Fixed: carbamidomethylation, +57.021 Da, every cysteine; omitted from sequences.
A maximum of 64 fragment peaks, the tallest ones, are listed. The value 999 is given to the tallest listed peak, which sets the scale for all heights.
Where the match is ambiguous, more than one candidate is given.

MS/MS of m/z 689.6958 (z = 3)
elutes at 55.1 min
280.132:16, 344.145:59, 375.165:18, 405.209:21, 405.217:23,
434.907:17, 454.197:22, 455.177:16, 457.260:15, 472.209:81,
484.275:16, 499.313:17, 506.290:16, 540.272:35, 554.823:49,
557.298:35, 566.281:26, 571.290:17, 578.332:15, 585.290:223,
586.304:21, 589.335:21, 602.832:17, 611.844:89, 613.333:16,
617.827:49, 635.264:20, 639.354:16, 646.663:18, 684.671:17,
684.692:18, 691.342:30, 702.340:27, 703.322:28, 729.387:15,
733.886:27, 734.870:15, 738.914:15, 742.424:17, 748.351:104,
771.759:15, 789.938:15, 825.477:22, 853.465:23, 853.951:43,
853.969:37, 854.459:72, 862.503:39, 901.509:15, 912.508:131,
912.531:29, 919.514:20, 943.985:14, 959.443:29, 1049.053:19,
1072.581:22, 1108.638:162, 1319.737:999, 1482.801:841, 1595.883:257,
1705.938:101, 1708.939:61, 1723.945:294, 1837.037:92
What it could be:
1. DDIQLYPNPVSDVLHITK (confidence 99%)
Formula: C93H147N23O30 | Error: -1.4 ppm | Intensity explained: 83% | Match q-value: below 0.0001 | Protein: T9SS C-terminal target domain-containing protein (D1632_15930, A0A3M7L8W7) | Order taken from the database: D12-K18
Peak assignments: 825.477 [y7], 912.508 [y8], 506.290 [y9++], 1108.638 [y10], 554.823 [y10++], 611.844 [y11++], 1319.737 [y12], 1482.801 [y13], 1595.883 [y14], 1723.945 [y15], 1837.037 [y16], 344.145 [b3], 472.209 [b4], 585.290 [b5], 748.351 [b6], 959.443 [b8], 602.832 [y11-H2O++], 789.938 [y14-NH3++], 1705.938 [y15-H2O], 853.465 [y15-H2O++], 853.951 [y15-NH3++], 454.197 [b4-H2O], 455.177 [b4-NH3], 557.298 [a5], 375.165 [internal YPN], 405.217 [internal QLY], 853.969 [y15-H2O++ iso1], 854.459 [y15-NH3++ iso1]

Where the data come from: Source species: Chryseobacterium nematophagum. The sample: material: culture supernatant (secreted proteins); genotype: wild type; time: overnight culture; extract: TCA precipitation. Proteolytic enzyme: trypsin. The mass spectrometer used for acquisition was timsTOF HT.